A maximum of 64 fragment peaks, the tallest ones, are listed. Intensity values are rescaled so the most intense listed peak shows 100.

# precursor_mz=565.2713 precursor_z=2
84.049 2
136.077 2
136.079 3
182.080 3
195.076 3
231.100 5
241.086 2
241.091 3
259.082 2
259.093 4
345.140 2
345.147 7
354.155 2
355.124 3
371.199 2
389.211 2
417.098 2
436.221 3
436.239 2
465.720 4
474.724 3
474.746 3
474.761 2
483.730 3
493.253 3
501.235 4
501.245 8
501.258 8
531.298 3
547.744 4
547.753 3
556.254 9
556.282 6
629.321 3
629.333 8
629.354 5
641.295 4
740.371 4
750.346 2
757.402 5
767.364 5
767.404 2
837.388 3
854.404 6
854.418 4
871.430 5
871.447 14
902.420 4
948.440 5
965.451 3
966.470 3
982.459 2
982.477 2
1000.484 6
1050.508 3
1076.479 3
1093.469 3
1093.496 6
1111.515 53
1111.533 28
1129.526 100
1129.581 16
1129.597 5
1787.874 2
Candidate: EENQKRYY - 0.99
Chemical formula: C49H72N14O17
Precursor error: +7.1 ppm
Explained intensity: 47%
Protein: ATPase family AAA domain-containing protein 2 (ATAD2, Q6PL18)
Order taken from the database: none
Peaks accounted for:
136.077  imm. Y
182.080  y1
231.100  a2
241.086  b2-H2O
259.093  b2
345.140  a3
345.147  y2
355.124  b3-H2O
436.221  y6++
465.720  b7-H2O++
474.724  b7++
501.245  y3
556.254  parent-H2O++
629.333  y4
740.371  y5-NH3
757.402  y5
854.418  y6-NH3
871.447  y6
948.440  b7
982.477  y7-H2O
1000.484  y7
1129.526  parent

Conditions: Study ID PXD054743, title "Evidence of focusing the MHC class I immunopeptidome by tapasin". Species: Homo sapiens. Experimental condition: strain: LCL 721.220; material: B-lymphoblast cell line; genotype: HLA-B*44:02 with tapasin; extract: MHC class I immunoaffinity purified peptides, acid eluted; fraction: 5. Take into account that no protease digestion was applied to these peptides. Instrument for these spectra: TripleTOF 5600.